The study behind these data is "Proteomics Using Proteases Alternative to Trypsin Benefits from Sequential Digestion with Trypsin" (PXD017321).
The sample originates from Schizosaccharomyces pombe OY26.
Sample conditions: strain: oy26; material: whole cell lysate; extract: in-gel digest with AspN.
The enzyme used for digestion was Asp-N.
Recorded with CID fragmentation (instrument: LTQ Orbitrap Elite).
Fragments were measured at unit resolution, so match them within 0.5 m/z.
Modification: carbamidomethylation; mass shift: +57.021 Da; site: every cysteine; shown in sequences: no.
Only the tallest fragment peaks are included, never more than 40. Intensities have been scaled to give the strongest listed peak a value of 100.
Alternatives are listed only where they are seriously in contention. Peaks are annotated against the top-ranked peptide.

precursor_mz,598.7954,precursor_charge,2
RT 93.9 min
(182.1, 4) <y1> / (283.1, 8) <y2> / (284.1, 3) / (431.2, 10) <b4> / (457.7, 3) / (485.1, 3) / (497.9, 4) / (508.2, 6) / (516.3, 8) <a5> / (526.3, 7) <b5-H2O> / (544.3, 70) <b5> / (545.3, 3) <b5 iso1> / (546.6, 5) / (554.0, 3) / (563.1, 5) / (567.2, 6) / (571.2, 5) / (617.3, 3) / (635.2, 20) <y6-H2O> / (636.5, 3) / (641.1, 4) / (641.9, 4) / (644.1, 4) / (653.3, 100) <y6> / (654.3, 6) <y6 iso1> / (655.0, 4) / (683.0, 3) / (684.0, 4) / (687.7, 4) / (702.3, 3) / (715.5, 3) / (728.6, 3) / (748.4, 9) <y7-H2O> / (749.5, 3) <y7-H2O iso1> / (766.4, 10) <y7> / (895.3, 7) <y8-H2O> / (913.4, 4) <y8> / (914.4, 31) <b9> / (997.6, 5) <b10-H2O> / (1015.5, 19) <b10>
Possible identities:
#1 SPVFLPSGETY (0.99)
PTMs: none
Precursor error: +0.1 ppm
Matched intensity: 79%
Organism: Schizosaccharomyces pombe
Measured neutral mass: 1195.576 Da
Order taken from the database: S1-V3, P6-E9